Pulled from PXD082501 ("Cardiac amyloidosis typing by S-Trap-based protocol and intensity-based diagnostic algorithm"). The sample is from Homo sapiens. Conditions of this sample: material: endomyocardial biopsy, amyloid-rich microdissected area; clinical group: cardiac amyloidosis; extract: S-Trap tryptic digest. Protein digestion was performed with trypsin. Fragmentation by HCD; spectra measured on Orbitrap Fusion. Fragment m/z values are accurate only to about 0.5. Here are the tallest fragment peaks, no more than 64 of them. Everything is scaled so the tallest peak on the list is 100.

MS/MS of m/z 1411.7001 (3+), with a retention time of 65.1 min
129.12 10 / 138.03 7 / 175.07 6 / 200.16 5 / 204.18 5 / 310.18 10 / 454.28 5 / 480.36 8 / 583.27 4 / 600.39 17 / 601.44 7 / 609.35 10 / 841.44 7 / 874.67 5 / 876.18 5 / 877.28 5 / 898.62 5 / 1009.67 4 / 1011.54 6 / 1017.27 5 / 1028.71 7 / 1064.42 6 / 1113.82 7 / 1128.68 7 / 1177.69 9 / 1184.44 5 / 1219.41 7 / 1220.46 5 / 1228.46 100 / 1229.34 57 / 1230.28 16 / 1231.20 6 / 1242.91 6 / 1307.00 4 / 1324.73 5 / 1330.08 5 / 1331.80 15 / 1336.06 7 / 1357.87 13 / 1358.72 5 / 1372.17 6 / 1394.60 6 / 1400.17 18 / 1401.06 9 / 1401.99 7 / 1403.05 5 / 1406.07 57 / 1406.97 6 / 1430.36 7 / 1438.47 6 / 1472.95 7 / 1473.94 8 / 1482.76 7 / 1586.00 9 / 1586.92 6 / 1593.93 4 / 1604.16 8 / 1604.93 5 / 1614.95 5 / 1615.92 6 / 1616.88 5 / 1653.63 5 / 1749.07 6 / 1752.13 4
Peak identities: y1 +R = 175.07; y5 = 600.39; y9 = 1028.71; y11 +TV = 1228.46; y12 +E = 1357.87; y13 +D = 1472.95; y14 +I = 1586.00; y15 +Y = 1749.07; y19^2+ = 1128.68; y25^2+ = 1482.76; b22^2+ = 1324.73; y25-H2O^2+ = 1473.94; b4-NH3 = 454.28; b9-NH3 = 1009.67; b20-H2O^2+ = 1177.69; a2 = 200.16; precursor-H2O^3+ = 1406.07; y5 M+1 = 601.44; y11 M+1 = 1229.34; y12 M+1 = 1358.72; y14 M+1 = 1586.92
Candidate peptides: {"QVKDNENVVNEYSSELEKHQ[Deamidated]LYIDETVNSNIPTNLR": 0.55, "QVKDNENVVNEYSSELEKHQLYIDETVNSN[Deamidated]IPTNLR": 0.10, "QVKDNENVVNEYSSELEKHQLYIDETVN[Deamidated]SNIPTNLR": 0.05}
Neutral mass: 4232.078 Da